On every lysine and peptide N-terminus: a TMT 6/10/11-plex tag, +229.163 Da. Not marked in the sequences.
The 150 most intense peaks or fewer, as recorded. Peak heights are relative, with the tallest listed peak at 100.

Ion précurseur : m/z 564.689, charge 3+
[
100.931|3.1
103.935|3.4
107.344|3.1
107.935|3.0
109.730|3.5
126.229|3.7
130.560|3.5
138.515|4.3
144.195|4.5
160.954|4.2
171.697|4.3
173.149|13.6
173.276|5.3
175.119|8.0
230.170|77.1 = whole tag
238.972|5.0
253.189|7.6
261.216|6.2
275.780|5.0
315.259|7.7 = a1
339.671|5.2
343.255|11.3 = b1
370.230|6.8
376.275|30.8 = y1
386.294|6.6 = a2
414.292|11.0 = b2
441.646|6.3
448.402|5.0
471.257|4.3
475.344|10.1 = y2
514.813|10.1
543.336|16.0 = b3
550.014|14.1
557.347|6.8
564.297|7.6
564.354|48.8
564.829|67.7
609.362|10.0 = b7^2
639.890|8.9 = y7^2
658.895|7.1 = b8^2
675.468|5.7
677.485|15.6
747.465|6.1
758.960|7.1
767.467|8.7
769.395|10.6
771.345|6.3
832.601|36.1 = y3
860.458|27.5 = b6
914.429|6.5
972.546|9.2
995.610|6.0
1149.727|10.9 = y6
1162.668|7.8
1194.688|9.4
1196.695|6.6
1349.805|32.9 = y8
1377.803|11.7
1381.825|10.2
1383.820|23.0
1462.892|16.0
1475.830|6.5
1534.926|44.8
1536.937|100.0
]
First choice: LAETTDKVK (confidence 99%)
Mods: only the fixed ones | Molecular formula: C67[13C]12H137N14[15N]3O22 | Theoretical neutral mass: 1691.0438 Da | Intensity explained: 34% | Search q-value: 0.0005 | Precursor neutral mass: 1691.045 Da | Stretches of unproven order: T4-D6

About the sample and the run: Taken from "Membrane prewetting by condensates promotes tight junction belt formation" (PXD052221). Organism: Canis lupus familiaris. Experimental condition: strain: MDCK-II. The protein sample was treated with trypsin for digestion. MS instrument: Orbitrap Fusion Lumos.